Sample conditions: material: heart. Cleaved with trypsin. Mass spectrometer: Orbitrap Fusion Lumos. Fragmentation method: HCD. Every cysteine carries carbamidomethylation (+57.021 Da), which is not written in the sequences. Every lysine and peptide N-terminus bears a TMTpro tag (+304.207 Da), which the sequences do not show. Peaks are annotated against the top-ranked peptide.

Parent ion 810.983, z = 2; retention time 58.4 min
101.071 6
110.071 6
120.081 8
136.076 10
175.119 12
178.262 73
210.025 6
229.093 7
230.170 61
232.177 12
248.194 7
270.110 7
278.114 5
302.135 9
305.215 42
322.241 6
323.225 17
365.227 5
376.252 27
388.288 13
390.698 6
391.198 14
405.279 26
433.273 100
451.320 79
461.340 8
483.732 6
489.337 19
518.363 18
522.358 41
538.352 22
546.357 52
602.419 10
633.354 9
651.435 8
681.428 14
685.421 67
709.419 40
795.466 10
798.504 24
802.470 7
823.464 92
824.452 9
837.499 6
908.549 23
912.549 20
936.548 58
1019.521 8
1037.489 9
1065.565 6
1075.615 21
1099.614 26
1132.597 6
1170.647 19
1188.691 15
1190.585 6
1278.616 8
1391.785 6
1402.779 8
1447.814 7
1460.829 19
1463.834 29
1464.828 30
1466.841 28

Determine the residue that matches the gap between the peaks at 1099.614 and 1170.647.
Difference 71.033, in line with alanine (A) (residue mass 71.037).

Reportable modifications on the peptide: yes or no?
No, none.

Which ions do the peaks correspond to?
101.07: Q immonium | 136.08: Y immonium | 278.11: int(YN) | 305.22: cleaved tag | 391.20: int(LYN) | 405.28: a1 | 433.27: b1 | 451.32: y1 | 518.36: a2 | 522.36: y2 | 546.36: b2 | 681.43: a3 | 685.42: y3 | 709.42: b3 | 795.47: a4 | 798.50: y4 | 802.47: parent-NH3²⁺ | 823.46: b4 | 908.55: a5 | 912.55: y5 | 936.55: b5 | 1075.62: y6 | 1099.61: b6 | 1170.65: b7 | 1188.69: y7

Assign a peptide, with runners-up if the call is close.
  QLYNIYAK, probability 99%

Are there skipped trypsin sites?
None were missed.